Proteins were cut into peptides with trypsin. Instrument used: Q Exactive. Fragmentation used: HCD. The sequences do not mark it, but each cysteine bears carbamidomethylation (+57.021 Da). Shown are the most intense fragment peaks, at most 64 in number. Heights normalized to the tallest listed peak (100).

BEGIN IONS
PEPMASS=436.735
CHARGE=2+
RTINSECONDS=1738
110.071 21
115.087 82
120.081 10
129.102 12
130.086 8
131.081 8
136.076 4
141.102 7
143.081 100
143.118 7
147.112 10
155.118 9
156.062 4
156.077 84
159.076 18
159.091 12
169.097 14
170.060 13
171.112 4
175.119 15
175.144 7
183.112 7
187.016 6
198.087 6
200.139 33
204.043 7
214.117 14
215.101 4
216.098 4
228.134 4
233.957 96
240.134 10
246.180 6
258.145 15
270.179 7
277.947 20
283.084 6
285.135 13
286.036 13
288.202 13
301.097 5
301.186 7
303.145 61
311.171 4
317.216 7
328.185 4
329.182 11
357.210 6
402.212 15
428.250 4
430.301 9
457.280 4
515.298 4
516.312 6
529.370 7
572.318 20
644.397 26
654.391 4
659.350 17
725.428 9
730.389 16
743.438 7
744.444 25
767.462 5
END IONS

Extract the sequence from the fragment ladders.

The precursor ion (m/z 436.735, charge 2+) has a neutral mass of 871.455 Da.

y ladder (C-terminus first), start = water + proton (19.018):
y1 156.077: +137.059 = H
y2 303.145: +147.068 = F
y3 402.212: +99.067 = V
y4 515.298: +113.086 = L/I
y5 572.318: +57.020 = G
y6 659.350: +87.032 = S
y7 730.389: +71.039 = A
From the end of the y ladder to the whole peptide (MH+): 142.07 = perhaps A + A

Here is the b series, read from the N-terminus and starting from a proton (1.007):
b2 143.081: +142.074 = perhaps A + A
b3 214.117: +71.036 = A

Reading, N- to C-terminus: <gap 142.074>ASGLVFH (unresolved stretches are given as masses). Read L as L or I.

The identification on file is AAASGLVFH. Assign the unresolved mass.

142.074 Da is AA, whose residues add up to 142.074.
The peptide's calculated mass is 871.455 Da.

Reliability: firm
Interpreted peaks:
  143.08 b2
  156.08 y1
  115.09 a2
  303.15 y2
  110.07 immonium H
  572.32 y5
  159.08 internal AS
  659.35 y6
  730.39 y7
  402.21 y3
  258.15 internal SGL
  214.12 b3
  285.14 y2-H2O
  329.18 internal ASGL
  120.08 immonium F
  240.13 internal SGL-H2O
  131.08 internal AS-CO
  143.12 internal GL-CO
  270.18 internal GLV
  357.21 internal SGLV
  198.09 internal ASG-H2O
  216.10 internal ASG
  171.11 internal GL
  515.30 y4